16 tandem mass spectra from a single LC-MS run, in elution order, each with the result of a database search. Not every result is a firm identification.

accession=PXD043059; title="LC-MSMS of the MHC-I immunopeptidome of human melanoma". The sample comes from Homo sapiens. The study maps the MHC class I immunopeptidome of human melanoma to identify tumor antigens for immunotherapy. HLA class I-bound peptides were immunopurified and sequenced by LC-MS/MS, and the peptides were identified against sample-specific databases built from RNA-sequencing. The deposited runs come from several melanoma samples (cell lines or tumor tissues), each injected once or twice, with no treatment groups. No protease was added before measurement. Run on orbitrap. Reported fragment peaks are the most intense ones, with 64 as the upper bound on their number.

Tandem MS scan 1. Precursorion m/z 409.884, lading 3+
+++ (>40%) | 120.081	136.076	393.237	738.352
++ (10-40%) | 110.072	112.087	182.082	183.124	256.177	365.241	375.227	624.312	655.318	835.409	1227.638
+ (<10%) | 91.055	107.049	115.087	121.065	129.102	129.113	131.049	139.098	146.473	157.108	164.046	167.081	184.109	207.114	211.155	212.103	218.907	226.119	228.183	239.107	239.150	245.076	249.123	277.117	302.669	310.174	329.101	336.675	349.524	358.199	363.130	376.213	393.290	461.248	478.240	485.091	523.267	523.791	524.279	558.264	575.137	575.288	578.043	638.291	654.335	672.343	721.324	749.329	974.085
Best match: RVHPNTRANY
P(correct): 0.99
Could also be: nothing close
Mods: none | Monoisotopic mass: 1226.6269 Da | Measured neutral mass: 1226.630 Da
Explained peaks:
182.082: y1
523.267: y4
624.312: y5
738.352: y6
835.409: y7
256.177: b2
393.237: b3
302.669: b5^2
523.791: b9^2
721.324: y6-NH3
239.150: b2-NH3
120.081: b2-NH3^2
375.227: b3-H2O
376.213: b3-NH3
129.113: a1
228.183: a2
365.241: a3
1227.638: precursor
184.109: int. PN-CO
212.103: int. PN
654.335: int. PNTRAN
110.072: immonium H
112.087: immonium R-NH3
136.076: immonium Y

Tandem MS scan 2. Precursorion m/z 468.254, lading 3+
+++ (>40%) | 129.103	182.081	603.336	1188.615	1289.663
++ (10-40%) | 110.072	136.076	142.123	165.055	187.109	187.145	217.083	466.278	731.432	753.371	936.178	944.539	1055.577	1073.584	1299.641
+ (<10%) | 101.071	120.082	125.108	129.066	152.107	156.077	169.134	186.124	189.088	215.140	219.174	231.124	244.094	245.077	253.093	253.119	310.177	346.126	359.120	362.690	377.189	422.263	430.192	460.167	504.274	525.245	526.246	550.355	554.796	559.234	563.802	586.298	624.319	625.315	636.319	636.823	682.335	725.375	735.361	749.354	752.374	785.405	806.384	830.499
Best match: LTDENVKHRKY
P(correct): 0.99
Could also be: nothing close
Mods: none | Monoisotopic mass: 1401.7365 Da | Measured neutral mass: 1401.740 Da
Explained peaks:
182.081: y1
310.177: y2
466.278: y3
603.336: y4
731.432: y5
830.499: y6
944.539: y7
1073.584: y8
1188.615: y9
1289.663: y10
215.140: b2
1055.577: y8-H2O
636.823: y10-NH3^2
187.145: a2
189.088: int. TD-CO
217.083: int. TD
244.094: int. EN
245.077: int. DE
346.126: int. TDE
359.120: int. DEN
422.263: int. KHR
460.167: int. TDEN
550.355: int. KHRK
110.072: immonium H
136.076: immonium Y

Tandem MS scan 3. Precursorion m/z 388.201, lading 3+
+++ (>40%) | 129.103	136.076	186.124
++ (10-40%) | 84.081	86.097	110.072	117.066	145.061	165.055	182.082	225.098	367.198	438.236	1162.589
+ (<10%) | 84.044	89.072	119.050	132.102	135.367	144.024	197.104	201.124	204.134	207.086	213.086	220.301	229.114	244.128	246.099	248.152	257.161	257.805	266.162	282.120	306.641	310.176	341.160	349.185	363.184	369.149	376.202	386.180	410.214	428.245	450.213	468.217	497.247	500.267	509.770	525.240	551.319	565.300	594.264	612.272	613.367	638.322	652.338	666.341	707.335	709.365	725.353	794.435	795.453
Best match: SGSHKDLAGKY
P(correct): 0.99
Could also be: nothing close
Mods: none | Monoisotopic mass: 1161.5778 Da | Measured neutral mass: 1161.581 Da
Explained peaks:
182.082: y1
310.176: y2
367.198: y3
438.236: y4
551.319: y5
666.341: y6
794.435: y7
509.770: y9^2
145.061: b2
369.149: b4
497.247: b5
612.272: b6
306.641: b6^2
725.353: b7
363.184: b7^2
349.185: y3-H2O
594.264: b6-H2O
117.066: a2
341.160: a4
1162.589: precursor
186.124: int. GK
197.104: int. SH-CO
207.086: int. SH-H2O
225.098: int. SH
244.128: int. KD
257.161: int. AGK
266.162: int. HK
282.120: int. GSH
410.214: int. GSHK
84.081: immonium K-NH3
86.097: immonium L/I
110.072: immonium H
136.076: immonium Y

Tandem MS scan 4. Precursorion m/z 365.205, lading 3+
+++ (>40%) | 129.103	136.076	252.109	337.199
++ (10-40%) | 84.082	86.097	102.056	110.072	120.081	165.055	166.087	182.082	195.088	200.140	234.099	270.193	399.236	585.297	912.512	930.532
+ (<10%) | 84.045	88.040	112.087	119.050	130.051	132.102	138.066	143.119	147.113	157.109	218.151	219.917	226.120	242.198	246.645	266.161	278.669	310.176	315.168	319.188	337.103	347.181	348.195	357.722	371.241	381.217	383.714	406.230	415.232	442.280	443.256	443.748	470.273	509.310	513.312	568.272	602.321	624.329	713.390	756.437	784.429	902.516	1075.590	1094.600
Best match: RLEADKAKY
P(correct): 0.99
Could also be: nothing close
Mods: none | Monoisotopic mass: 1092.5928 Da | Measured neutral mass: 1092.593 Da
Explained peaks:
182.082: y1
310.176: y2
381.217: y3
509.310: y4
624.329: y5
348.195: y6^2
270.193: b2
399.236: b3
470.273: b4
585.297: b5
713.390: b6
784.429: b7
912.512: b8
246.645: y4-NH3^2
568.272: b5-NH3
383.714: b7-H2O^2
242.198: a2
371.241: a3
442.280: a4
756.437: a7
315.168: int. ADK
84.045: immonium E-H2O
84.082: immonium K-NH3
86.097: immonium L/I
88.040: immonium D
102.056: immonium E
112.087: immonium R-NH3
136.076: immonium Y

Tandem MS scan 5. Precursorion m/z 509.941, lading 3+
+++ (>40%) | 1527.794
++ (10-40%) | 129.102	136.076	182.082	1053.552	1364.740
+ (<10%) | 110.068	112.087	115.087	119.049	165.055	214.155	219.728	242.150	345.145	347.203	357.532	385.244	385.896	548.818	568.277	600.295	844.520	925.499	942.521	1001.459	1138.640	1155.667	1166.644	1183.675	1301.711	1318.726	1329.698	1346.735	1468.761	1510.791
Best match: RTKRERDQLYY
P(correct): 0.90
Could also be: nothing close
Mods: none | Monoisotopic mass: 1526.7954 Da | Measured neutral mass: 1526.801 Da
Explained peaks:
182.082: y1
345.145: y2
942.521: b7
1183.675: b9
1346.735: b10
568.277: y4-H2O
925.499: b7-NH3
1053.552: b8-NH3
1166.644: b9-NH3
1329.698: b10-NH3
1155.667: a9
112.087: immonium R-NH3
136.076: immonium Y

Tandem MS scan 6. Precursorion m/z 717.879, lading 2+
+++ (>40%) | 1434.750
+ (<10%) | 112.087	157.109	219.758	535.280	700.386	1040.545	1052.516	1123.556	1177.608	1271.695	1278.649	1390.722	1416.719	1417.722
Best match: RTHTTSASARALY
P(correct): 0.90
Could also be: nothing close
Mods: none | Monoisotopic mass: 1433.7375 Da | Measured neutral mass: 1433.743 Da
Explained peaks:
1040.545: y10
1177.608: y11
1278.649: y12
535.280: b10^2
1052.516: b10-NH3
1123.556: b11-NH3
1434.750: precursor
112.087: immonium R-NH3

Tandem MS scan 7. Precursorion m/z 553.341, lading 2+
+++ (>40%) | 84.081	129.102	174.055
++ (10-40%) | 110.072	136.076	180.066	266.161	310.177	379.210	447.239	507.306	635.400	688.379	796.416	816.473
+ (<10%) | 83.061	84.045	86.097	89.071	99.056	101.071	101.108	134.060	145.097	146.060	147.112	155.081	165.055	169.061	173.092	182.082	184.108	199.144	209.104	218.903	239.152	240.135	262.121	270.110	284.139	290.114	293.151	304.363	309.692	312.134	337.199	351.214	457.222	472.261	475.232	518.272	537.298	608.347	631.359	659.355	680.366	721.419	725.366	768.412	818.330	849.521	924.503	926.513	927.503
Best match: not identified
Measured neutral mass: 1104.667 Da

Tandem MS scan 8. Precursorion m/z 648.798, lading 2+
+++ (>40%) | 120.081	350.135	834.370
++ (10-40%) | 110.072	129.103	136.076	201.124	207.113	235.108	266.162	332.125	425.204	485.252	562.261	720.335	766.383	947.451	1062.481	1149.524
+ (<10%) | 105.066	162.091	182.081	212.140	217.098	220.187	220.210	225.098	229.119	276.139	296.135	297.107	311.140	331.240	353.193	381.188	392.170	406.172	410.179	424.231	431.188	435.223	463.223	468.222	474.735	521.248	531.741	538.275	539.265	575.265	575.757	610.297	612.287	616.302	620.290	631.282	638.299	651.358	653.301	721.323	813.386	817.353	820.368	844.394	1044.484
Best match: FSDINASHKDY
P(correct): 0.99
Could also be: nothing close
Mods: none | Monoisotopic mass: 1295.5782 Da | Measured neutral mass: 1295.581 Da
Explained peaks:
182.081: y1
297.107: y2
425.204: y3
562.261: y4
720.335: y6
834.370: y7
947.451: y8
1062.481: y9
531.741: y9^2
1149.524: y10
575.265: y10^2
235.108: b2
350.135: b3
463.223: b4
817.353: y7-NH3
1044.484: y9-H2O
217.098: b2-H2O
332.125: b3-H2O
631.282: b6-NH3
207.113: a2
435.223: a4
201.124: int. DI-CO
225.098: int. SH
229.119: int. DI
266.162: int. HK
296.135: int. ASH
353.193: int. SHK
381.188: int. HKD
410.179: int. NASH
424.231: int. ASHK
468.222: int. SHKD
110.072: immonium H
120.081: immonium F
136.076: immonium Y

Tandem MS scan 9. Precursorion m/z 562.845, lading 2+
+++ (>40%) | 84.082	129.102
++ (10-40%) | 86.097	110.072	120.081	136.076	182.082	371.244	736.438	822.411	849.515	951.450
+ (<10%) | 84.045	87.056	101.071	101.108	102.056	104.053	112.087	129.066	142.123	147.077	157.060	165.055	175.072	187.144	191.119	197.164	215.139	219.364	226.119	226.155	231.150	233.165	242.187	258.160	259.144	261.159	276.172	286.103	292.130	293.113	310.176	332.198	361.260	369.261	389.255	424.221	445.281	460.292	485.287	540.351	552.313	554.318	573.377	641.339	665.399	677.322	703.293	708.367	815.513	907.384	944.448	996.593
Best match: KFIAIKNKY
P(correct): 0.99
Could also be: nothing close
Mods: none | Monoisotopic mass: 1123.6754 Da | Measured neutral mass: 1123.675 Da
Explained peaks:
182.082: y1
310.176: y2
424.221: y3
552.313: y4
665.399: y5
736.438: y6
849.515: y7
996.593: y8
276.172: b2
389.255: b3
460.292: b4
573.377: b5
815.513: b7
258.160: b2-H2O
259.144: b2-NH3
371.244: b3-H2O
101.108: a1
361.260: a3
332.198: int. FIA
445.281: int. FIAI
84.082: immonium K-NH3
86.097: immonium L/I
87.056: immonium N
120.081: immonium F
136.076: immonium Y
Probable co-eluting peptide: SSENERLQY [z=2] - b2 175.072, y5 708.367, y6 822.411, b8 944.448, y7 951.450

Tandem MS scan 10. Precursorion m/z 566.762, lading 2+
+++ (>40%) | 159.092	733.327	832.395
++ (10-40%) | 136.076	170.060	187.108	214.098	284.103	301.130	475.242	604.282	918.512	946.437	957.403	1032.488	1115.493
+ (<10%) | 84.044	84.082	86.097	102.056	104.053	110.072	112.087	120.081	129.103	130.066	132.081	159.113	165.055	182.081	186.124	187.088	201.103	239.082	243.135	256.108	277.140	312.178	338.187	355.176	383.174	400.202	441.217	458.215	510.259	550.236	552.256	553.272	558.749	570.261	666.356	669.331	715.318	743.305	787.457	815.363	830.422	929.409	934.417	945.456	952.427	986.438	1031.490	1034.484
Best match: WNVEEHRY
P(correct): 0.99
Could also be: nothing close
Mods: none | Monoisotopic mass: 1131.5098 Da | Measured neutral mass: 1131.509 Da
Explained peaks:
182.081: y1
338.187: y2
475.242: y3
604.282: y4
733.327: y5
832.395: y6
946.437: y7
301.130: b2
400.202: b3
458.215: y3-NH3
715.318: y5-H2O
815.363: y6-NH3
929.409: y7-NH3
284.103: b2-NH3
383.174: b3-NH3
934.417: b7-NH3
552.256: int. EEHR
84.044: immonium E-H2O
102.056: immonium E
110.072: immonium H
112.087: immonium R-NH3
136.076: immonium Y
159.092: immonium W

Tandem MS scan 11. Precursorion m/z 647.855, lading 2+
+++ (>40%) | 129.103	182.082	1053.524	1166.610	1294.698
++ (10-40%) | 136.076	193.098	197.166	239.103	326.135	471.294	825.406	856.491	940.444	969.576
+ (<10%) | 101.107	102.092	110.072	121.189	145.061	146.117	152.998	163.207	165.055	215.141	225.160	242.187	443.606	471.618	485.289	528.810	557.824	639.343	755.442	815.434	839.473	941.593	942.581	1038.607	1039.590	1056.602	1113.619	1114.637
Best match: KLLDRETISGY
P(correct): 0.99
Could also be: nothing close
Mods: none | Monoisotopic mass: 1293.6929 Da | Measured neutral mass: 1293.695 Da
Explained peaks:
182.082: y1
239.103: y2
326.135: y3
825.406: y7
940.444: y8
1053.524: y9
1166.610: y10
242.187: b2
755.442: b6
856.491: b7
969.576: b8
485.289: b8^2
1056.602: b9
528.810: b9^2
1113.619: b10
225.160: b2-NH3
839.473: b7-NH3
1038.607: b9-H2O
1039.590: b9-NH3
101.107: a1
639.343: precursor-NH3^2
1294.698: precursor
145.061: int. SG
215.141: int. TI
136.076: immonium Y

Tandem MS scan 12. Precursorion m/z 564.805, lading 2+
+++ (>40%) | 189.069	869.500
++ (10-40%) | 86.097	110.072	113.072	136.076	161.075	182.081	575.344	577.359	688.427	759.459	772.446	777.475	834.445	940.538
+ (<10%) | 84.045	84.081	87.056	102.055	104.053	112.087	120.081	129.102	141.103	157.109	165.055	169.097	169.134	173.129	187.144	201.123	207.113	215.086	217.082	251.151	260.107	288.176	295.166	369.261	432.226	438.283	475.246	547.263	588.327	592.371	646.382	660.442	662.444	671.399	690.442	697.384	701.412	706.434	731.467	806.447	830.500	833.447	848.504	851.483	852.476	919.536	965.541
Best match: GMAPALRHLY
P(correct): 0.99
Could also be: nothing close
Mods: none | Monoisotopic mass: 1127.5910 Da | Measured neutral mass: 1127.595 Da
Explained peaks:
182.081: y1
295.166: y2
432.226: y3
588.327: y4
701.412: y5
772.446: y6
869.500: y7
940.538: y8
189.069: b2
260.107: b3
697.384: b7
834.445: b8
852.476: y7-NH3
161.075: a2
806.447: a8
141.103: int. AP-CO
169.097: int. AP
251.151: int. HL
438.283: int. PALR
575.344: int. PALRH
688.427: int. PALRHL
86.097: immonium L/I
104.053: immonium M
110.072: immonium H
112.087: immonium R-NH3
136.076: immonium Y

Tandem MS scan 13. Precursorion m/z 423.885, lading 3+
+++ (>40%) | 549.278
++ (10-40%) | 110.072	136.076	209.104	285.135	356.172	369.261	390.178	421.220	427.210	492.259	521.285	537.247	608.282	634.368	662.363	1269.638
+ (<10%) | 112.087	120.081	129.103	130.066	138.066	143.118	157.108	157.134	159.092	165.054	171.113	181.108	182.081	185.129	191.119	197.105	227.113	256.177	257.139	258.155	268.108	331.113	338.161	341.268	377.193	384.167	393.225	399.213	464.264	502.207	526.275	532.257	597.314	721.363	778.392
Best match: RTYAGLAFHAY
P(correct): 0.99
Could also be: nothing close
Mods: none | Monoisotopic mass: 1268.6302 Da | Measured neutral mass: 1268.633 Da
Explained peaks:
182.081: y1
390.178: y3
537.247: y4
608.282: y5
721.363: y6
778.392: y7
258.155: b2
421.220: b3
492.259: b4
549.278: b5
662.363: b6
532.257: b5-NH3
393.225: a3
464.264: a4
521.285: a5
634.368: a6
1269.638: precursor
143.118: int. GL-CO
157.134: int. LA-CO
171.113: int. GL
181.108: int. HA-CO
185.129: int. LA
209.104: int. HA
257.139: int. FH-CO
285.135: int. FH
356.172: int. AFH
427.210: int. AFHA
110.072: immonium H
112.087: immonium R-NH3
120.081: immonium F
136.076: immonium Y

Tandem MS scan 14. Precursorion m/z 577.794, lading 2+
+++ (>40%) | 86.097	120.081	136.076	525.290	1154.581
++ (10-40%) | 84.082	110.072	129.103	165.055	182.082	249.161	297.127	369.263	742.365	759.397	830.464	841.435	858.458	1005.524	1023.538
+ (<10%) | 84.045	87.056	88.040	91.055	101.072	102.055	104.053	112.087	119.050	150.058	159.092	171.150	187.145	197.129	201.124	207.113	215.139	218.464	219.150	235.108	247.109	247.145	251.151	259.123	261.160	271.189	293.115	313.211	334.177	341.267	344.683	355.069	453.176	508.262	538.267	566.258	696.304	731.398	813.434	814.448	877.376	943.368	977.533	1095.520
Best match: RRPDYAVFM
P(correct): 0.99
Could also be: nothing close
Mods: none | Monoisotopic mass: 1153.5702 Da | Measured neutral mass: 1153.573 Da
Explained peaks:
150.058: y1
297.127: y2
313.211: b2
525.290: b4
344.683: b5^2
759.397: b6
858.458: b7
1005.524: b8
508.262: b4-NH3
742.365: b6-NH3
841.435: b7-NH3
731.398: a6
830.464: a7
977.533: a8
1154.581: precursor
207.113: int. YA-CO
219.150: int. VF-CO
235.108: int. YA
247.145: int. VF
334.177: int. YAV
88.040: immonium D
104.053: immonium M
112.087: immonium R-NH3
120.081: immonium F
136.076: immonium Y

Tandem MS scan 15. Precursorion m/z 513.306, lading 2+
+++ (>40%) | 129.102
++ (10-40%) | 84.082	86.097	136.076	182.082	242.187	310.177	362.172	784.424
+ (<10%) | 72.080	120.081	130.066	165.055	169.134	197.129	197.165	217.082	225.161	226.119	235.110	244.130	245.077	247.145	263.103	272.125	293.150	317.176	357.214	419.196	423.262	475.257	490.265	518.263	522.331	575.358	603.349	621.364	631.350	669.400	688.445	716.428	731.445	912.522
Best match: IKDFVLKY
P(correct): 0.99
Could also be: nothing close
Mods: none | Monoisotopic mass: 1024.5957 Da | Measured neutral mass: 1024.597 Da
Explained peaks:
182.082: y1
310.177: y2
423.262: y3
522.331: y4
669.400: y5
784.424: y6
912.522: y7
242.187: b2
357.214: b3
603.349: b5
293.150: y2-NH3
225.161: b2-NH3
244.130: b4-NH3^2
575.358: a5
235.110: int. DF-CO
247.145: int. FV
263.103: int. DF
362.172: int. DFV
475.257: int. DFVL
490.265: int. KDFV
72.080: immonium V
84.082: immonium K-NH3
86.097: immonium L/I
120.081: immonium F
136.076: immonium Y

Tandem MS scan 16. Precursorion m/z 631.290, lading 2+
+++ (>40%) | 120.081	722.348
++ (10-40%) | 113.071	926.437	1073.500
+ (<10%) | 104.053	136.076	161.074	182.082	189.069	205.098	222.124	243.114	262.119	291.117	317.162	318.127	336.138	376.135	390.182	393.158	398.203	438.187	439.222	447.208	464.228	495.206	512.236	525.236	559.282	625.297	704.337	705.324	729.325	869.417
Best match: GMFGFPGERTY
P(correct): 0.99
Could also be: nothing close
Mods: none | Monoisotopic mass: 1260.5597 Da | Measured neutral mass: 1260.565 Da
Explained peaks:
182.082: y1
625.297: y5
722.348: y6
869.417: y7
926.437: y8
1073.500: y9
189.069: b2
336.138: b3
393.158: b4
704.337: y6-H2O
705.324: y6-NH3
318.127: b3-H2O
161.074: a2
205.098: int. FG
104.053: immonium M
120.081: immonium F
136.076: immonium Y